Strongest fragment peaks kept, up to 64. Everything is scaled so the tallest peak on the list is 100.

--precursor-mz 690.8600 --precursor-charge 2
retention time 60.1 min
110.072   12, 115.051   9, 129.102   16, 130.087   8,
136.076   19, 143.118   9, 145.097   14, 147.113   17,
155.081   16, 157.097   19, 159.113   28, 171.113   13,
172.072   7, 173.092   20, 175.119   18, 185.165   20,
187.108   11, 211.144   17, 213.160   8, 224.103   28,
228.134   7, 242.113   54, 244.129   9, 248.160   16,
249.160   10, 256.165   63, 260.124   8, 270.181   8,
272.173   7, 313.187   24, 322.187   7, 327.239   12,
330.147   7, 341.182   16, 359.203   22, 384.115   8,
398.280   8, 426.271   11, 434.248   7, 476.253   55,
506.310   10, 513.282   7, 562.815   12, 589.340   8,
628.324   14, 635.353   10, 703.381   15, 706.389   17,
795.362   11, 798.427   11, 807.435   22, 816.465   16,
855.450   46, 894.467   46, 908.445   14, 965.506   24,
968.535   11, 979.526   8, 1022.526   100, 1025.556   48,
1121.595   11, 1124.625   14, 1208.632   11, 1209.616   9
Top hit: ATSVGASTAEALFR
Est. probability: 0.99
Modified residues: none
Chemical formula: C59H97N17O21
Calculated mass: 1379.7045 Da
Mass error: +0.7 ppm
Intensity explained: 36%
Cleavages seen: 11 of 13
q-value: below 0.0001
Fragment matches: 145.10 is a2, 155.08 is b2-H2O, 173.09 is b2, 175.12 is y1, 228.13 is VGA internal, 242.11 is b3-H2O, 244.13 is SVG internal, 260.12 is b3, 322.19 is y2, 341.18 is b4-H2O, 506.31 is y4, 635.35 is y5, 706.39 is y6, 807.44 is y7, 894.47 is y8, 965.51 is y9, 1022.53 is y10, 1121.60 is y11, 1208.63 is y12
Probably mixed in: VGVVGLGGLGHMGVK/2 at m/z 690.40, with 147.11 is y1, 157.10 is b2, 256.17 is b3, 628.32 is y6, 798.43 is y8, 855.45 is y9, 968.54 is y10, 1025.56 is y11, 1124.63 is y12

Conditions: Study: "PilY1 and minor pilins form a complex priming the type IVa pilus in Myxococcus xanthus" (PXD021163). Species: Myxococcus xanthus DK 1622. Sample conditions: strain: DK1622 derivative. The digesting enzyme was trypsin. Mass spectrometer: Q Exactive.